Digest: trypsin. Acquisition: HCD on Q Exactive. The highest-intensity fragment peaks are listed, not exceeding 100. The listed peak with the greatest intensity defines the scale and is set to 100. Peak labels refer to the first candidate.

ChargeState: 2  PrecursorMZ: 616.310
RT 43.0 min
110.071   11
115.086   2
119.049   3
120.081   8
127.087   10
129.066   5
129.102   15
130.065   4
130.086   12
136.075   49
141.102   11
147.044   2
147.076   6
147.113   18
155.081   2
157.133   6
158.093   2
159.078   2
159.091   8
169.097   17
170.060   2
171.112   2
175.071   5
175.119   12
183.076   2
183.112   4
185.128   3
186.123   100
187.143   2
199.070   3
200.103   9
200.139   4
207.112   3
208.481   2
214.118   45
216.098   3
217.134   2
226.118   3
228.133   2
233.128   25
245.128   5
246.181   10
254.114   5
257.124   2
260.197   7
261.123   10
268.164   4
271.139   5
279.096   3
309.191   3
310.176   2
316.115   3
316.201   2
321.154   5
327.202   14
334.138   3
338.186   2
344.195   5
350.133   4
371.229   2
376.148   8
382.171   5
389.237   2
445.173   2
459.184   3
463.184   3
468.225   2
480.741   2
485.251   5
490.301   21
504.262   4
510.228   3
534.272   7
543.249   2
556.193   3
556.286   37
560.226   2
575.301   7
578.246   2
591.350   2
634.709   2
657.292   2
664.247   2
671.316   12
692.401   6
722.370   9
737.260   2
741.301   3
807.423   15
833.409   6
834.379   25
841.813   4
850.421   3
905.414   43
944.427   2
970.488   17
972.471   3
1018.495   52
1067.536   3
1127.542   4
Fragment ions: 186.123 [a2], 1018.495 [y8], 136.075 [Imm-Y], 214.118 [b2], 905.414 [y7], 556.286 [y4], 834.379 [y6], 327.202 [b3], 671.316 [y5], 175.119 [y1], 120.081 [Imm-F], 157.133 [int LA-CO], 321.154 [y2-NH3], 485.251 [y3], 350.133 [int AYD], 185.128 [int LA], 334.138 [int DAF], 309.191 [b3-H2O], 279.096 [int YD], 158.093 [y1-NH3], 468.225 [y3-NH3], 310.176 [b3-NH3], 338.186 [y2]
Candidate: NVLAYDAFYR (0.99)
Modified residues: none; Backbone bonds with an ion: 8 of 9; Precursor neutral mass: 1230.605 Da